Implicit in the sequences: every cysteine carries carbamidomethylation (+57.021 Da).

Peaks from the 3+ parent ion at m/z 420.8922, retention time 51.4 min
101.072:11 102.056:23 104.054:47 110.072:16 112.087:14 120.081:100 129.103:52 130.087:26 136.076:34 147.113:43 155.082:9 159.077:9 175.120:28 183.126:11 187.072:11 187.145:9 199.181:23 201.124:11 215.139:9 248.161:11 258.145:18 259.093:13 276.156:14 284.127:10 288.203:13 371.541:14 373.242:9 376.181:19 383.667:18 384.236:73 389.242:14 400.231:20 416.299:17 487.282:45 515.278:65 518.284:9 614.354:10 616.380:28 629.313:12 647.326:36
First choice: RINMVEELEK
Certainty: near certain, 99%
Next best: nothing close
Mods: none | Calculated mass: 1259.6544 Da | Matched intensity: 52% | Backbone bonds with an ion: 7 of 9 | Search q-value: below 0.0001 | From protein: Lysine--tRNA ligase (KARS1, Q15046) | Location: 393-402 | Species: Homo sapiens | Residues whose order the peaks leave open: R1-N3
Ions assigned: y(1)+ (147.113), y(2)+ (276.156), y(3)+ (389.242), y(4)+ (518.284), y(5)+ (647.326), b(3)+ (384.236), b(4)+ (515.278), b(4)++ (258.145), y(1)-H2O+ (129.103), y(1)-NH3+ (130.087), y(5)-H2O+ (629.313), a(4)+ (487.282), immonium E (102.056), immonium M (104.054), immonium R-NH3 (112.087)

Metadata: The sample was prepared from Homo sapiens. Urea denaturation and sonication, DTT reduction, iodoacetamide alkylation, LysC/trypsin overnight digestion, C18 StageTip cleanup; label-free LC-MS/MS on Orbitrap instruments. Experimental condition: time: 7 h; method: label-free. The sample was digested using trypsin. Fragmentation | HCD.